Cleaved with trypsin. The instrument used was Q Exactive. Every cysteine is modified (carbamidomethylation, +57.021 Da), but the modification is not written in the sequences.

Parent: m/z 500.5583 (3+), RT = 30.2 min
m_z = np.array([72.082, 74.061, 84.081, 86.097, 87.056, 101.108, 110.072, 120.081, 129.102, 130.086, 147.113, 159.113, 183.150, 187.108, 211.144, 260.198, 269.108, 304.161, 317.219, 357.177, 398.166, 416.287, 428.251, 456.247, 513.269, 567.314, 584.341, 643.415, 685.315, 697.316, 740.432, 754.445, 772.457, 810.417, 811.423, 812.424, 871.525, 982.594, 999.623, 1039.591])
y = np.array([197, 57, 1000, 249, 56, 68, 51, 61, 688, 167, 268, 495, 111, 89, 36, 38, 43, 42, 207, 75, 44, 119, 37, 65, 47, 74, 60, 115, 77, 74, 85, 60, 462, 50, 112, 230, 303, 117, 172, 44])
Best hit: HMFTNTATYEER
Estimated confidence: good, 90%
Formula: C64H94N18O22S
Theoretical neutral mass: 1498.6511 Da
Share of listed intensity explained: 7%
Backbone bonds with an ion: 3 of 11
Peak identities: 304.161 = y2 | 697.316 = y5 | 269.108 = b2 | 398.166 = b3-18 | 74.061 = immonium T | 87.056 = immonium N | 110.072 = immonium H | 120.081 = immonium F
Apparently also in the isolation window: KVENLVGIK [z=2] - 147.113 = y1 | 260.198 = y2 | 317.219 = y3 | 416.287 = y4 | 584.341 = b5 | 643.415 = y6 | 740.432 = b7 | 772.457 = y7 | 871.525 = y8